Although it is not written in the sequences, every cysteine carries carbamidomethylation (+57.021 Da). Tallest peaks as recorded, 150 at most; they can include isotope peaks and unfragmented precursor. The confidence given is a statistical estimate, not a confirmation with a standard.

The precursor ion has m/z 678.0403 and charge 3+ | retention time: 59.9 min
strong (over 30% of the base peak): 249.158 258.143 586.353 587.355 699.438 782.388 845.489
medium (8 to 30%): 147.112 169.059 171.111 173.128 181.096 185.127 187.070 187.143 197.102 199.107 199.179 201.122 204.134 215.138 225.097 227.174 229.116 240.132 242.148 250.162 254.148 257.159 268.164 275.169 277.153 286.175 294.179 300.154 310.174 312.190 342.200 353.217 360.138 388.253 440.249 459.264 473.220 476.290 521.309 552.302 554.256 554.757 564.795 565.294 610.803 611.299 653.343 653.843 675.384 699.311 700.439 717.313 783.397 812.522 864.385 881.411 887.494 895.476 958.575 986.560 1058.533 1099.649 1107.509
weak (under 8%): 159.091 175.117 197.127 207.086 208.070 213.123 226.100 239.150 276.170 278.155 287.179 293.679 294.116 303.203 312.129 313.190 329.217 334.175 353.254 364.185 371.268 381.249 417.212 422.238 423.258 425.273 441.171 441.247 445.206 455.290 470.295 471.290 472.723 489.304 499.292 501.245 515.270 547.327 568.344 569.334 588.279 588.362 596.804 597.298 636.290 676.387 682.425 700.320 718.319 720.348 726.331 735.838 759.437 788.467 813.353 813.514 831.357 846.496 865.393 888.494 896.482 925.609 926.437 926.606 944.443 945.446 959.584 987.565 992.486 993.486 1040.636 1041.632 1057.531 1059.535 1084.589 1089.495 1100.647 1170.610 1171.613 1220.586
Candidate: YLSHSEFKDLILPTIQK
Certainty: almost certain, 99%
Competing matches: none in contention
Modified residues: none
Elemental formula: C95H150N22O27
Error: -2.5 ppm
Species: Homo sapiens
Peak identities: 147.112 [y1], 249.158 [a2], 250.162 [a2 13C], 257.159 [y2-H2O], 258.143 [y2-NH3], 275.169 [y2], 276.170 [y2 13C], 277.153 [b2], 278.155 [b2 13C], 293.679 [y5^2], 294.116 [SHS-H2O internal], 294.179 [LPT-H2O internal], 312.129 [SHS internal], 312.190 [LPT internal], 313.190 [LPT internal 13C], 342.200 [DLI internal], 364.185 [b3], 388.253 [y3], 425.273 [ILPT internal], 440.249 [PTIQ internal], 441.171 [SHSE internal], 470.295 [KDLI internal], 471.290 [y4-H2O], 489.304 [y4], 501.245 [b4], 554.256 [b9^2], 554.757 [b9^2 13C], 568.344 [y5-H2O], 569.334 [y5-NH3], 586.353 [y5], 587.355 [y5 13C], 588.279 [b5], 588.362 [y5 13C2], 610.803 [b10^2], 611.299 [b10^2 13C], 699.311 [b6-H2O], 699.438 [y6], 700.320 [b6-H2O 13C], 700.439 [y6 13C], 717.313 [b6], 718.319 [b6 13C], 812.522 [y7], 864.385 [b7], 865.393 [b7 13C], 925.609 [y8], 926.606 [y8 13C], 992.486 [b8], 993.486 [b8 13C], 1040.636 [y9], 1041.632 [y9 13C], 1089.495 [b9-H2O], 1107.509 [b9], 1220.586 [b10]

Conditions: The sample was sourced from Homo sapiens. Sample conditions: strain: HEK293; material: NOX4 co-immunoprecipitate from cell lysate; treatment: bait: anti-NOX4 antibody; mixed: NOX4 overexpressing versus control HEK293 cells; fraction: gel slice 08. Proteins were cut into peptides with trypsin. The peptide ions were fragmented by HCD.